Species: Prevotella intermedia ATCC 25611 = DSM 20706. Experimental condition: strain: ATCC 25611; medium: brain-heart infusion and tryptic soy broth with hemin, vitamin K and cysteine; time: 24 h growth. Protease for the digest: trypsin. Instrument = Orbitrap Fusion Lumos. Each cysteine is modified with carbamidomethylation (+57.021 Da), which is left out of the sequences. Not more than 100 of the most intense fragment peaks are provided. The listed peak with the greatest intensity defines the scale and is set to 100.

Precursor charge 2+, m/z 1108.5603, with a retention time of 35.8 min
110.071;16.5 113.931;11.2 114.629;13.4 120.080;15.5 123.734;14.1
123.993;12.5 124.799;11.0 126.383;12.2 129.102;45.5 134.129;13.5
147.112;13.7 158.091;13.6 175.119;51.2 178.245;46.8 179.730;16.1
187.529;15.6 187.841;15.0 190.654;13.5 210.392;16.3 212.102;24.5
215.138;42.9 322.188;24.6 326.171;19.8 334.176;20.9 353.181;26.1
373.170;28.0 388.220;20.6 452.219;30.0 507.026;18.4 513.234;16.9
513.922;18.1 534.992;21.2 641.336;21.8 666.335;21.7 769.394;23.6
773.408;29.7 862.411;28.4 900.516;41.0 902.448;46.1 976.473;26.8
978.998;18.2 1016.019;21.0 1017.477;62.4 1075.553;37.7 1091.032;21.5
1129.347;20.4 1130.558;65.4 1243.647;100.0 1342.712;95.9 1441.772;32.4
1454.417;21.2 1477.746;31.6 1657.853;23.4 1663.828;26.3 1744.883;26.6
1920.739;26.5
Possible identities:
  EIQTSDTVVLLDEHGKEFR: 0.99
Monoisotopic mass: 2215.1121 Da
Share of listed intensity explained: 45%
Cleavages seen: 11 of 18
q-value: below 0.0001
Residues whose order the peaks leave open: E1-T4, D6-T7, H14-E17
Fragment ions: 1243.647 -> y10 | 1342.712 -> y11 | 1130.558 -> y9 | 1017.477 -> y8 | 175.119 -> y1 | 902.448 -> y7 | 215.138 -> a2 | 1441.772 -> y12 | 773.408 -> y6 | 1744.883 -> y15 | 353.181 -> b3-H2O | 322.188 -> y2 | 1657.853 -> y14 | 978.998 -> y17-NH3++ | 110.071 -> Imm-H | 120.080 -> Imm-F | 158.091 -> y1-NH3